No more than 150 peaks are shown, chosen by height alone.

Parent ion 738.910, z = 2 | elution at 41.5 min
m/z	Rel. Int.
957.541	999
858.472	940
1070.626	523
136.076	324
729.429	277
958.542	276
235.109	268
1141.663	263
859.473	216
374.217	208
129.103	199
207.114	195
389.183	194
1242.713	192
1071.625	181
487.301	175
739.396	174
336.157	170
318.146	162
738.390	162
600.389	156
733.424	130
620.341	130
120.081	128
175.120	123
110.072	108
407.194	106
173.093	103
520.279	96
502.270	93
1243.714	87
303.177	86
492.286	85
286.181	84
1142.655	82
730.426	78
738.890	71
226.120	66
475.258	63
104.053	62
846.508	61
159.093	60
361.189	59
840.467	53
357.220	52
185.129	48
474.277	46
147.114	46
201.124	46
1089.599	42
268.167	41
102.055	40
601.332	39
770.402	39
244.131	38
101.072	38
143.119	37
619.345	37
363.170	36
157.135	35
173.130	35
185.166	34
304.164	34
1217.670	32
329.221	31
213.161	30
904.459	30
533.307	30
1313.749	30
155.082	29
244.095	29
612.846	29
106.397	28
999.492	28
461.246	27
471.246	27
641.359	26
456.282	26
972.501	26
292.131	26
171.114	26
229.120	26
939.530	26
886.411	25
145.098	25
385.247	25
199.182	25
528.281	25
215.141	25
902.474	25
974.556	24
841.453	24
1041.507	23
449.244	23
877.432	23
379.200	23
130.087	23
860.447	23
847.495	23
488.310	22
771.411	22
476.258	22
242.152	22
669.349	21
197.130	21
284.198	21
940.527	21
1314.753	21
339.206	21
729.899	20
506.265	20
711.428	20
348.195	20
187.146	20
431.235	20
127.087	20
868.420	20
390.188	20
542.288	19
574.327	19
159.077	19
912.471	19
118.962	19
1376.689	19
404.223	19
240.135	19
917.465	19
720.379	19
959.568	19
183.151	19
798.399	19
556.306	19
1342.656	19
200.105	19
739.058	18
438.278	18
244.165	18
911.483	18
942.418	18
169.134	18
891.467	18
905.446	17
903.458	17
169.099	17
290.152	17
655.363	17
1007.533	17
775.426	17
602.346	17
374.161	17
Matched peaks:
  957.541 y8
  858.472 y7
  1070.626 y9
  136.076 Y immonium
  729.429 y6
  958.542 y8 isotope
  235.109 b2
  1141.663 y10
  859.473 y7 isotope
  374.217 y3
  207.114 a2
  389.183 b4-H2O
  1242.713 y11
  1071.625 y9 isotope
  487.301 y4
  336.157 b3
  318.146 b3-H2O
  600.389 y5
  175.120 y1
  407.194 b4
  173.093 AT internal
  520.279 b5
  502.270 b5-H2O
  1243.714 y11 isotope
  303.177 y2
  492.286 a5
  730.426 y6 isotope
  226.120 ATA-H2O internal
  840.467 y7-H2O
  185.129 AL internal
  201.124 VE-CO internal
  102.055 E immonium
  601.332 b6-H2O
  244.131 ATA internal
  101.072 Q immonium
  619.345 b6
  157.135 AL-CO internal
  185.166 LV-CO internal
  213.161 LV internal
  1313.749 y12
  155.082 AT-H2O internal
  471.246 LVEE internal
  972.501 b9-H2O
  229.120 VE internal
  939.530 y8-H2O
  145.098 AT-CO internal
  385.247 TALV internal
  841.453 y7-NH3
  877.432 b8
  379.200 a4
  284.198 ALV internal
  940.527 y8-H2O isotope
  1314.753 y12 isotope
  729.899 prec-H2O++
  390.188 b4-H2O isotope
  200.105 AQ internal
ID: YATALVEEILAQR
Probability correct: 0.99
Also possible: none
Modified residues: none
Calculated mass: 1475.7984 Da
Share of listed intensity explained: 68%
Bonds covered: 12 of 12
Protein's organism: Nitratidesulfovibrio vulgaris
Precursor neutral mass: 1475.805 Da

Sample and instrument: The study's record names Nitratidesulfovibrio vulgaris str. Hildenborough and Methanococcus maripaludis S2. Sample details: material: whole cells; medium: CCMA medium, anaerobic, 37 °C; time: stationary phase. Protein digestion was performed with trypsin. Instrument = Orbitrap Exploris 480; fragmentation = HCD.